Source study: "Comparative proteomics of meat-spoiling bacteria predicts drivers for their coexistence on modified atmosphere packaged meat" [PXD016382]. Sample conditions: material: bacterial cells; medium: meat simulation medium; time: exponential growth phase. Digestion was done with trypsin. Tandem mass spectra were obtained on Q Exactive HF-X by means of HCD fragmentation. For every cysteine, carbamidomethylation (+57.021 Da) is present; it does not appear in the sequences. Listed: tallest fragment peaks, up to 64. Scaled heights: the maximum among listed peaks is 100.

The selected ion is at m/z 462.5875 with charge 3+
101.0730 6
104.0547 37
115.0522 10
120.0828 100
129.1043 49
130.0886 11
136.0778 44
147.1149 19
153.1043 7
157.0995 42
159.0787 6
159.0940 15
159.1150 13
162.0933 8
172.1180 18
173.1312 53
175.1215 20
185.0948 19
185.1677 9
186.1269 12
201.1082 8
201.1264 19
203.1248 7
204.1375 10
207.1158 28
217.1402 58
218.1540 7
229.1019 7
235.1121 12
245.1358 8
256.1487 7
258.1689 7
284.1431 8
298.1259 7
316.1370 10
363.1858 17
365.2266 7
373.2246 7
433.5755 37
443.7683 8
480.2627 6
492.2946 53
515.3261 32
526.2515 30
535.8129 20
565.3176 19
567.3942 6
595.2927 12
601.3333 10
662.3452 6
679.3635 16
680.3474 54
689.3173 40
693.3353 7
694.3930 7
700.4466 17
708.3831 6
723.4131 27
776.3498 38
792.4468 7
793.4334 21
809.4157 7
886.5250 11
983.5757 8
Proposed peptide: SPMSPWGKPTLGK
Estimated probability: 0.99
PTMs: none
Elemental formula: C63H100N16O17S
Error: +16.8 ppm
Matched intensity: 38%
Bond coverage: 10 of 12
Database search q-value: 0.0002
Organism: Brochothrix thermosphacta
Order not shown by the fragments: G7-K8, P9-T10
Marked peaks:
y9++: 492.2946
y1-H2O: 129.1043
a2: 157.0995
M immonium: 104.0547
y12+++: 433.5755
y5: 515.3261
y10++: 535.8129
y1: 147.1149
b2: 185.0948
y4-NH3++: 201.1264
y7: 700.4466
W immonium: 159.0940
y3++: 159.1150
y2-H2O: 186.1269
y1-NH3: 130.0886
y8: 886.5250
y11++: 601.3333
y2: 204.1375
b3: 316.1370
y9: 983.5757
y8++: 443.7683
y5++: 258.1689
b3-H2O: 298.1259